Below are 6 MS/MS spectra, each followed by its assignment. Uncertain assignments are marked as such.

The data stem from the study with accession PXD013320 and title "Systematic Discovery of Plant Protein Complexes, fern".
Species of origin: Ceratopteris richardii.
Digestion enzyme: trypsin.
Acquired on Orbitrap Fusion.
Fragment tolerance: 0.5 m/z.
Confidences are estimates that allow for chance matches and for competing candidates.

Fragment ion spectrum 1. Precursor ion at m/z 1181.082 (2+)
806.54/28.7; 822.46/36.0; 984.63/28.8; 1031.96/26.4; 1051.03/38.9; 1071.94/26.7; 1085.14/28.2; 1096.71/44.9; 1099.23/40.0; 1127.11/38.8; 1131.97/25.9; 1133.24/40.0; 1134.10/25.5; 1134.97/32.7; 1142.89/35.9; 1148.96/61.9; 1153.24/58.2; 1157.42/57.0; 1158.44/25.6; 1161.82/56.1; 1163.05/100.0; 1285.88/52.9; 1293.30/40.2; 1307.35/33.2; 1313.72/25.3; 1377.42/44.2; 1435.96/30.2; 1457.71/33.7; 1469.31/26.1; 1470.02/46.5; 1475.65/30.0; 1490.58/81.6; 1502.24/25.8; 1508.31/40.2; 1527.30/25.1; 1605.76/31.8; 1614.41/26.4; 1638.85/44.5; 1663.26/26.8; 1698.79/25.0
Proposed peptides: unknown

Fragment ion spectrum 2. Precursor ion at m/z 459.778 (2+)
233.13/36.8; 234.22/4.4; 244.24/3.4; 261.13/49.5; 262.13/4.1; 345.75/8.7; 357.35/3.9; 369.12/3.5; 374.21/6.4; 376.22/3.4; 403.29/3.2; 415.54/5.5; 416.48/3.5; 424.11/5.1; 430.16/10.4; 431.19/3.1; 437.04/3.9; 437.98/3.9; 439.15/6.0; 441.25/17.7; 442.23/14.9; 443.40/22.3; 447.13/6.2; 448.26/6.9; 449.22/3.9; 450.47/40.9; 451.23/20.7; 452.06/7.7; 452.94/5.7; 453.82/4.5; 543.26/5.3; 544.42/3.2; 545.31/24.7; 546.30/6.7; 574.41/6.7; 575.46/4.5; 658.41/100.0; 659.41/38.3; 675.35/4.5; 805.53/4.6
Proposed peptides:
- LFIGMLPK, 80%
- LFLGIPMK, 5%
Annotated peaks for the leading candidate:
233.13 a(2)
244.24 y(2)
261.13 b(2)
357.35 y(3)
374.21 b(3)
450.47 precursor-H2O^2
545.31 y(5)
546.30 y(5) iso1
658.41 y(6)
659.41 y(6) iso1
675.35 b(6)
805.53 y(7)

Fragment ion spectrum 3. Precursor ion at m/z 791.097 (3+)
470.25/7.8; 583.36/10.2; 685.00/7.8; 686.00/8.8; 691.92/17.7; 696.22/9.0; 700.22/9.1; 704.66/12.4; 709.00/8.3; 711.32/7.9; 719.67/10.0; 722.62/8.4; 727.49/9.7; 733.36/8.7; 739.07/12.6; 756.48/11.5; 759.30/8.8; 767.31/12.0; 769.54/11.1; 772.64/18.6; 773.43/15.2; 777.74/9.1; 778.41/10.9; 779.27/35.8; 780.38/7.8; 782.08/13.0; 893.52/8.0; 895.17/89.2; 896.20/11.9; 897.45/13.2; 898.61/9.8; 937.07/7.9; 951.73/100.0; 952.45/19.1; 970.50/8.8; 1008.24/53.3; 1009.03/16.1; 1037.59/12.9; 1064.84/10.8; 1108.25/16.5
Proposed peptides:
- GVSLILPTDVVVADKFAPDAESK, 90%
Monoisotopic mass: 2370.2682 Da | Explained intensity: 44% | Backbone bonds with an ion: 5 of 22 | Organism: Ceratopteris richardii
Annotated peaks:
470.25 b(5)
583.36 b(6)
700.22 y(7)-NH3
895.17 y(17)^2
951.73 y(18)^2
1008.24 y(19)^2
1064.84 y(20)^2
1108.25 y(21)^2

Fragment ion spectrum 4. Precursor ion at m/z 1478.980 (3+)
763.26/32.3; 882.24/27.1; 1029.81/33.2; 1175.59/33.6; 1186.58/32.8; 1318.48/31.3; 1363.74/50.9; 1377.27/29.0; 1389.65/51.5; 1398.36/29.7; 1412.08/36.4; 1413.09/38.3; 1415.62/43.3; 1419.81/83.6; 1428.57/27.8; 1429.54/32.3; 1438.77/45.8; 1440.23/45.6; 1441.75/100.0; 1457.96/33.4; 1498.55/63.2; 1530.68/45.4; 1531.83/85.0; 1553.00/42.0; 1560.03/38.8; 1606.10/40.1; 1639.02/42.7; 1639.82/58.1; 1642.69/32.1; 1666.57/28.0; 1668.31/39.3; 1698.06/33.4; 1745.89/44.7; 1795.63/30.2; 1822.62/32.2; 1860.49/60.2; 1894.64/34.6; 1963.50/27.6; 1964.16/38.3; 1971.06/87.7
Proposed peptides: not identified

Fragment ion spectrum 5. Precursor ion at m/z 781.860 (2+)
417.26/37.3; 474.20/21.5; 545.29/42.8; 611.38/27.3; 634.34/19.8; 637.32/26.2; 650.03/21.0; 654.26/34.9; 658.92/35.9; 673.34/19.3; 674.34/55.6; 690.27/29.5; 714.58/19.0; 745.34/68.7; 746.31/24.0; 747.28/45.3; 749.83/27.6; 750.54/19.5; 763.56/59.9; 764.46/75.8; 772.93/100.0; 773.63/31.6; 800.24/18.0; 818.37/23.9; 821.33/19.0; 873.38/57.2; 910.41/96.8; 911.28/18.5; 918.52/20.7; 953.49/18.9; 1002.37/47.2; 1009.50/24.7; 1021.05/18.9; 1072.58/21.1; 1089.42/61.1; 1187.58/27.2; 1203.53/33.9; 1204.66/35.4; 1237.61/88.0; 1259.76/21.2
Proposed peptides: none found

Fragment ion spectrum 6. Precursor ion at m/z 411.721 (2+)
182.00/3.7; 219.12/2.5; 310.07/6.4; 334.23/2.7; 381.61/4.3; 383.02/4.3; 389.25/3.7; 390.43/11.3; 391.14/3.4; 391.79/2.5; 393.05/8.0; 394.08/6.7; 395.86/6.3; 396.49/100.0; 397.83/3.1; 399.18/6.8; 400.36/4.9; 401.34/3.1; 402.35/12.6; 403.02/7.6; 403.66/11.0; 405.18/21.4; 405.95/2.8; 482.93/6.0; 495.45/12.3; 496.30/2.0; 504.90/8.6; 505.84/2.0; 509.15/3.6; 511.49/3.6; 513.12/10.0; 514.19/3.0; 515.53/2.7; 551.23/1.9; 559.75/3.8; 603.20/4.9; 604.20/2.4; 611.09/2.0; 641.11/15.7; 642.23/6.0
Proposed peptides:
- VDLNAYK, 40%
Annotated peaks:
403.66 precursor-NH3^2
495.45 y(4) or b(5)-H2O
513.12 b(5)
514.19 b(5) iso1